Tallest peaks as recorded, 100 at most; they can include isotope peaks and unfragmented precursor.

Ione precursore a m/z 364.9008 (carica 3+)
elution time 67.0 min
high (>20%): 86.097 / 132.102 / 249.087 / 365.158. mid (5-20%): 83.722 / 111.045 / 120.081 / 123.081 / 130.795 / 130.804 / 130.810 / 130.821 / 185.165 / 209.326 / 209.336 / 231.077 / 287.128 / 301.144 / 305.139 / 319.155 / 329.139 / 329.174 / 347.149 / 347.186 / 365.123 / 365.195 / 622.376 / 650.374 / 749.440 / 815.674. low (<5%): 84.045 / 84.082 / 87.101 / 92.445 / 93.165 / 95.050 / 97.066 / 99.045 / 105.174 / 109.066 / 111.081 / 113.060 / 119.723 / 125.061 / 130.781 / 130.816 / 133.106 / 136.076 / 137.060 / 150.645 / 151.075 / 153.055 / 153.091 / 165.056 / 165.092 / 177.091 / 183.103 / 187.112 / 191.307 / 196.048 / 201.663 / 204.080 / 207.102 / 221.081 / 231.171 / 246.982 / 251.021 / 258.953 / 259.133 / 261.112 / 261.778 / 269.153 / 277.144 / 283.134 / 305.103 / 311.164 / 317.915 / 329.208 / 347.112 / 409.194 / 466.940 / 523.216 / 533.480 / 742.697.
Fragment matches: y1 +L (132.10), y2 +V (231.17), b3 +RHD (409.19), b4²⁺ +K (269.15), b5 +I (650.37), b6 +V (749.44), b2-NH3 (277.14), a5 (622.38), Imm-K-NH3 (84.08), Imm-L/I (86.10), Imm-L/I M+1 (87.10), y1 M+1 (133.11)
Plausible peptides:
1) RHDKIVIVL	very strong, 99%
Molecular formula: C50H89N15O12; Monoisotopic mass: 1091.6815 Da; Intensity explained: 30%; Cleavages seen: 6 of 8; Precursor neutral mass: 1091.681 Da; Order not shown by the fragments: R1-D3

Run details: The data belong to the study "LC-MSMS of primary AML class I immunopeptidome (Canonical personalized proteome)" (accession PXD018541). Species sampled: Homo sapiens. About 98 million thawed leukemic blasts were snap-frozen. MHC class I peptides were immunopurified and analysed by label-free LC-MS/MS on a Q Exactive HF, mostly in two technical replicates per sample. Measurement was carried out with no protease digestion. The instrument used was Q Exactive HF.